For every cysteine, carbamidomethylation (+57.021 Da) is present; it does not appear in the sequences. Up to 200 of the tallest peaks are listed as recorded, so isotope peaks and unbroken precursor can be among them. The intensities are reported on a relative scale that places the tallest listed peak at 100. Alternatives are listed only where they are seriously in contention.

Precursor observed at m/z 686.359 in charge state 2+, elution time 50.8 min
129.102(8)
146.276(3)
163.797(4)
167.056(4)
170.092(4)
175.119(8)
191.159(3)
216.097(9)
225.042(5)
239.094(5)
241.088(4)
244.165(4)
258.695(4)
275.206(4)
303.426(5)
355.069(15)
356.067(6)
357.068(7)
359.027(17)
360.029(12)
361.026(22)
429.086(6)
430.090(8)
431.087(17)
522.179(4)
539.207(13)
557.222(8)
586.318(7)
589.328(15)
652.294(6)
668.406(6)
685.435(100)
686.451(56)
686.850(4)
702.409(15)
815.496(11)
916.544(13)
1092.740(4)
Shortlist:
* [-17.0265]-QESQTLIENAKK [0.90]
Modifications: cyclisation to pyroglutamate on the N-terminus | Calculated mass: 1370.7042 Da | Explained intensity: 21% | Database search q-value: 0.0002 | Protein: ATP synthase subunit b (atpF, A0ABN3ZDJ2) | Protein's organism: Bacillus atrophaeus | Observed mass: 1370.703 Da | Stretches of unproven order: Q1-Q4, E8-A10
Ions assigned:
y1-H2O 129.102
y2 275.206
b5-H2O 539.207
b5 557.222
y5 589.328
b6-H2O 652.294
y6 702.409
y7 815.496
y8 916.544

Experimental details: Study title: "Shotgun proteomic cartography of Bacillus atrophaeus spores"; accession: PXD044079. The sample analysed here came from Bacillus atrophaeus ATCC 9372. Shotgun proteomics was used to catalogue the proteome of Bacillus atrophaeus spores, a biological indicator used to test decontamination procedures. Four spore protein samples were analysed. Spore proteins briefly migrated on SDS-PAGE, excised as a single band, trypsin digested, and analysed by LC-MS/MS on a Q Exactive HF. The sample: strain: ATCC 9372; material: spores; extract: SDS-PAGE single band, trypsin digest. The proteins were cleaved with trypsin. Spectrometer: Q Exactive HF.